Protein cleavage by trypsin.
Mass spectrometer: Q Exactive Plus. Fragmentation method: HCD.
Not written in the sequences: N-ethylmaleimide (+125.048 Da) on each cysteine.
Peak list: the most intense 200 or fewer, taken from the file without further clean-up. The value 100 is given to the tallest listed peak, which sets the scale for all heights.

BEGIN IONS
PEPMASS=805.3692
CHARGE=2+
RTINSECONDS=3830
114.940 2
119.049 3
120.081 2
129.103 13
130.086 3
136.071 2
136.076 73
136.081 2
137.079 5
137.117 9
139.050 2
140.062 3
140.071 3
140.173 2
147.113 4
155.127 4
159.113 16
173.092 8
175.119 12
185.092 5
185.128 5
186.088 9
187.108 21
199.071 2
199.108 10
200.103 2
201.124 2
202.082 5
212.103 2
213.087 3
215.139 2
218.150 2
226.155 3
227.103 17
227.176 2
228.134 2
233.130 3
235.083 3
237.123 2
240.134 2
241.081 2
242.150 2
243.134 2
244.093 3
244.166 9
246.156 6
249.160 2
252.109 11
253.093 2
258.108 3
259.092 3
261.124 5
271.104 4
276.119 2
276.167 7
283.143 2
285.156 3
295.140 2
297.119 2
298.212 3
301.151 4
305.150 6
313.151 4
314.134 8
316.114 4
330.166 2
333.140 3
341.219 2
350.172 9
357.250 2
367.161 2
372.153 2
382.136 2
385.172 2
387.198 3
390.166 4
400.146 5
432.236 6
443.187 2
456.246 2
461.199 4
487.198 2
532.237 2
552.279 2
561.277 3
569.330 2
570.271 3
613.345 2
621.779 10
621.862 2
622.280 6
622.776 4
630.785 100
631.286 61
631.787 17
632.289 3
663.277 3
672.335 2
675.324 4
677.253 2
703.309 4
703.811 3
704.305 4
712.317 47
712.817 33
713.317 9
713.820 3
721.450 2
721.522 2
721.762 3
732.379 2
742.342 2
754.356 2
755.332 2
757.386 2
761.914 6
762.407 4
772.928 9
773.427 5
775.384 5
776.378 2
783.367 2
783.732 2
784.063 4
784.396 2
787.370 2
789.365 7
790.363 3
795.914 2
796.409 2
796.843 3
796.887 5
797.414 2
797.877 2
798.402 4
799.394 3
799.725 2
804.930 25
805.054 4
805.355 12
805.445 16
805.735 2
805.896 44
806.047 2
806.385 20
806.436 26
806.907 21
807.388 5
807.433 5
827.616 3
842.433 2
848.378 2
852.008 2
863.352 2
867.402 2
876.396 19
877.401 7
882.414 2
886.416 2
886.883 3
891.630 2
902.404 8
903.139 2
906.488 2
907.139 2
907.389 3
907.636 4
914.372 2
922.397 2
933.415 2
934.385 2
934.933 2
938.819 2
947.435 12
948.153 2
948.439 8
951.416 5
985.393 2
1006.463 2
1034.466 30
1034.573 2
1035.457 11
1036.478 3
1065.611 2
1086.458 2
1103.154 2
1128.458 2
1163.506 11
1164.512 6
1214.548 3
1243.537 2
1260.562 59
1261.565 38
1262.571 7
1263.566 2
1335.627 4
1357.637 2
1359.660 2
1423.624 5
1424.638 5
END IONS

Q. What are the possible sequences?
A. {"SVYPESASNNEWAR": "99%"}

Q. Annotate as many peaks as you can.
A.
136.076  Y immonium
137.079  Y immonium isotope
159.113  a(2)
175.119  y(1)
187.108  b(2)
199.108  int PE-CO
202.082  int SN
227.103  int PE
233.130  int YP-CO
244.093  int NE
246.156  y(2)
261.124  int YP
314.134  int PES
350.172  b(3)
372.153  int YPE-H2O
385.172  int PESA
390.166  int YPE
432.236  y(3)
561.277  y(4)
621.779  y(11)-H2O(2+)
622.280  y(11)-H2O(2+) isotope
622.776  y(11)-H2O(2+) 2nd isotope
630.785  y(11)(2+)
631.286  y(11)(2+) isotope
631.787  y(11)(2+) 2nd isotope
632.289  y(11)(2+) 3rd isotope
675.324  y(5)
703.309  y(12)-H2O(2+)
703.811  y(12)-H2O(2+) isotope
712.317  y(12)(2+)
712.817  y(12)(2+) isotope
713.317  y(12)(2+) 2nd isotope
713.820  y(12)(2+) 3rd isotope
789.365  y(6)
790.363  y(6) isotope
876.396  y(7)
877.401  y(7) isotope
947.435  y(8)
948.439  y(8) isotope
1034.466  y(9)
1163.506  y(10)
1164.512  y(10) isotope
1243.537  y(11)-NH3
1260.562  y(11)
1261.565  y(11) isotope
1262.571  y(11) 2nd isotope
1263.566  y(11) 3rd isotope
1423.624  y(12)
1424.638  y(12) isotope

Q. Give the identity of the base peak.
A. m/z 630.785 corresponds to y(11)(2+), i.e. the last 11 residues (PESASNNEWAR), charge 2+.